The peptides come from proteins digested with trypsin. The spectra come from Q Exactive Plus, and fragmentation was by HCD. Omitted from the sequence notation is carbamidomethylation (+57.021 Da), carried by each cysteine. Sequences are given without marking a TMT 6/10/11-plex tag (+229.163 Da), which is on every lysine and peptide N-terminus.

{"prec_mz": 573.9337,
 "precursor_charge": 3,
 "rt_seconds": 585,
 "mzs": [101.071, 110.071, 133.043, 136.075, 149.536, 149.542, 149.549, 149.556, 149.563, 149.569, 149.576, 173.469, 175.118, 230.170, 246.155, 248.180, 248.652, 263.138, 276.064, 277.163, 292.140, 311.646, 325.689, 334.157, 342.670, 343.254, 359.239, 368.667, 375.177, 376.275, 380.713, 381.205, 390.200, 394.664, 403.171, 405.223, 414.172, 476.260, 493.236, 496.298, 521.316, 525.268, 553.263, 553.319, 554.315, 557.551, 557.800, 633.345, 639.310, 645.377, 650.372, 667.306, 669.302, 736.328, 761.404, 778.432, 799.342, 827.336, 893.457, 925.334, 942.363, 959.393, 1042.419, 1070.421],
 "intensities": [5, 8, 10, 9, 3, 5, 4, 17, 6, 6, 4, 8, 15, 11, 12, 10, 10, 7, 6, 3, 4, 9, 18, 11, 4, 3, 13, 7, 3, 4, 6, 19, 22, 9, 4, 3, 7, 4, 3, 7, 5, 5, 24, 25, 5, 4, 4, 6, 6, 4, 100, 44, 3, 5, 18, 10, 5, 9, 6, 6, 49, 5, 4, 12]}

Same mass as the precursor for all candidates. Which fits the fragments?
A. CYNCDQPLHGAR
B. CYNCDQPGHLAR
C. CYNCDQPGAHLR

B (CYNCDQPGHLAR). The b and y ions that match come to 14 for A, 17 for B and 15 for C.

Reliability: 99%
Labelled peaks:
immonium Q: 101.071
immonium H: 110.071
immonium C(cam): 133.043
immonium Y: 136.075
y(1): 175.118
cleaved tag: 230.170
y(2): 246.155
y(4)^2+: 248.652
int. CD: 276.064
y(5)^2+: 277.163
int. PGH: 292.140
y(6)^2+: 325.689
y(3): 359.239
y(7)-NH3^2+: 381.205
b(1): 390.200
int. PGHL: 405.223
int. PGHLA: 476.260
y(4): 496.298
a(2): 525.268
b(2): 553.263
y(5): 553.319
y(6)-NH3: 633.345
a(3): 639.310
y(6): 650.372
b(3): 667.306
y(7)-NH3: 761.404
y(7): 778.432
a(4): 799.342
b(4): 827.336
y(8): 893.457
b(5)-NH3: 925.334
b(5): 942.363
a(6): 1042.419
b(6): 1070.421